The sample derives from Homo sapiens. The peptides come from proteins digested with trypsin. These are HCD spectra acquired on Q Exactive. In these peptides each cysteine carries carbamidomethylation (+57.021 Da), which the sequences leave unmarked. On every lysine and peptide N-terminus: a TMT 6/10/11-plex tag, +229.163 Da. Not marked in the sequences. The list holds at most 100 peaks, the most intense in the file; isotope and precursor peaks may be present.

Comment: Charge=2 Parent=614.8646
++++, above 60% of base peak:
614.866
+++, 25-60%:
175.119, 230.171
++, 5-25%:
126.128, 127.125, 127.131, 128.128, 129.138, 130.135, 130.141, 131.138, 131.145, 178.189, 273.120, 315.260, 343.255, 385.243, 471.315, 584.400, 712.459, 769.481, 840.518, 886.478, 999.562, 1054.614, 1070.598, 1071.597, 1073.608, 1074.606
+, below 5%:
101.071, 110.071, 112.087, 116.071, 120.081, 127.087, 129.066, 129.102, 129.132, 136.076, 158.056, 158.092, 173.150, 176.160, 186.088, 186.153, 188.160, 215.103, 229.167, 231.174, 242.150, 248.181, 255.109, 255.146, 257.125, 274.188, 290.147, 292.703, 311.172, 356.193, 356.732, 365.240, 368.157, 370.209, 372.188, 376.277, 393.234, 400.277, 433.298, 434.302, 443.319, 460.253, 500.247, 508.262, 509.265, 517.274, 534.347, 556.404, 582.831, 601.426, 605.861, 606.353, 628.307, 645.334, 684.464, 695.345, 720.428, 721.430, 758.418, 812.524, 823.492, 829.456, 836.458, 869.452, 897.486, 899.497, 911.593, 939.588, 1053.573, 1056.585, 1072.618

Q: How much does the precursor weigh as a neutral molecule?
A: The m/z less the proton mass (1.00728), all multiplied by 2, is 1227.715 Da.

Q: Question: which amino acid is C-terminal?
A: Arginine (R).

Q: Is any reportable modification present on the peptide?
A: No.

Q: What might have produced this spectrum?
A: IGALQGAVDR 99%

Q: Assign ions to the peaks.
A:
101.071 Q immonium
112.087 R-17 immonium
126.128 reporter ion
127.125 reporter ion
127.131 reporter ion
128.128 reporter ion
129.066 internal GA
129.132 reporter ion
129.138 reporter ion
130.135 reporter ion
130.141 reporter ion
131.138 reporter ion
131.145 reporter ion
158.092 y1-17
175.119 y1
186.088 internal QG
215.103 internal VD
230.171 intact tag
231.174 intact tag isotope
242.150 internal LQ
257.125 internal QGA
273.120 y2-17
290.147 y2
315.260 a1
343.255 b1
356.193 internal QGAV
370.209 internal GALQ
372.188 y3-17
400.277 b2
443.319 a3
460.253 y4
471.315 b3
500.247 y5-17
517.274 y5
556.404 a4
584.400 b4
605.861 prec-18^2
606.353 prec-17^2
614.866 prec^2
628.307 y6-17
645.334 y6
684.464 a5
712.459 b5
758.418 y7
769.481 b6
812.524 a7
823.492 b7-17
829.456 y8
840.518 b7
869.452 y9-17
886.478 y9
911.593 a8
939.588 b8
1054.614 b9

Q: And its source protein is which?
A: Conserved oligomeric Golgi complex subunit 5 (COG5, Q9UP83), residues 138 to 147.

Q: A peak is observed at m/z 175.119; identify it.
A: Assignment for m/z 175.119: y1, i.e. the last residue (R), charge 1+.